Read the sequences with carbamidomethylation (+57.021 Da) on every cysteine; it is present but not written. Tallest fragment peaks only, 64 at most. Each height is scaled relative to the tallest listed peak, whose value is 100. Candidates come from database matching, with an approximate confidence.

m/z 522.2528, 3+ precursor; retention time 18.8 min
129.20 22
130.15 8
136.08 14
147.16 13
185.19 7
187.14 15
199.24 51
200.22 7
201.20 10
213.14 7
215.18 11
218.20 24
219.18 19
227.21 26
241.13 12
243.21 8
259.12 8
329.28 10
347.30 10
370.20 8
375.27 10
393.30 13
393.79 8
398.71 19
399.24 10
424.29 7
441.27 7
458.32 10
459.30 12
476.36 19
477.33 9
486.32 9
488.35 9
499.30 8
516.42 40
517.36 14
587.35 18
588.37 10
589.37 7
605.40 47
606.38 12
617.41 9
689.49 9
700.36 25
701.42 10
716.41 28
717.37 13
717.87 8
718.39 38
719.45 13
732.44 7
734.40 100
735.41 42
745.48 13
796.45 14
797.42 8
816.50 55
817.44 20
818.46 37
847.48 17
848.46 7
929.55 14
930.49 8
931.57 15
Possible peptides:
* MKDLETLEEEEAK	almost certain
PTMs: none
Elemental formula: C65H109N15O27S
Intensity explained: 50%
Protein match: Small ribosomal subunit protein uS3 (rps3, A9A5I9)
Taxon: Nitrosopumilus maritimus
Precursor neutral mass: 1563.737 Da
Order not fixed by the main ion series: M1-D3
Fragment ions:
129.20 22 y1-H2O+
130.15 8 ?
136.08 14 ?
147.16 13 y1+
185.19 7 ?
187.14 15 ?
199.24 51 ?
200.22 7 ?
201.20 10 y2-NH3+
213.14 7 ?
215.18 11 ?
218.20 24 y2+
219.18 19 ?
227.21 26 ?
241.13 12 ?
243.21 8 b2-NH3+
259.12 8 ?
329.28 10 y3-H2O+
347.30 10 y3+
370.20 8 ?
375.27 10 b3+
393.30 13 ?
393.79 8 ?
398.71 19 ?
399.24 10 ?
424.29 7 y7++
441.27 7 ?
458.32 10 y4-H2O+
459.30 12 y4-NH3+
476.36 19 y4+
477.33 9 ?
486.32 9 ?
488.35 9 b4+
499.30 8 ?
516.42 40 prec-H2O+++
517.36 14 ?
587.35 18 ?
588.37 10 ?
589.37 7 ?
605.40 47 y5+
606.38 12 y5+ 13C
617.41 9 b5+
689.49 9 ?
700.36 25 b6-H2O+
701.42 10 b6-H2O+ 13C
716.41 28 y6-H2O+
717.37 13 ?
717.87 8 ?
718.39 38 b6+
719.45 13 b6+ 13C
732.44 7 ?
734.40 100 y6+
735.41 42 y6+ 13C
745.48 13 ?
796.45 14 ?
797.42 8 ?
816.50 55 ?
817.44 20 ?
818.46 37 ?
847.48 17 y7+
848.46 7 y7+ 13C
929.55 14 ?
930.49 8 ?
931.57 15 ?

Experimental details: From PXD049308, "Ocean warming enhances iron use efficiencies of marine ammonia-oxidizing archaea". The sample analysed here came from Nitrosopumilus maritimus SCM1. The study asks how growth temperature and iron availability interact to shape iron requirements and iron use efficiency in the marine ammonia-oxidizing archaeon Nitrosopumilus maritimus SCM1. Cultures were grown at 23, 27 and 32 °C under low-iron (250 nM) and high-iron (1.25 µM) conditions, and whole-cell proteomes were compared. The sample: strain: SCM1; material: whole cells; medium: trace metal clean medium with 1 mM ammonia. Protease: trypsin. Measured on Orbitrap Fusion. The fragment scans are low resolution (about ±0.5 m/z).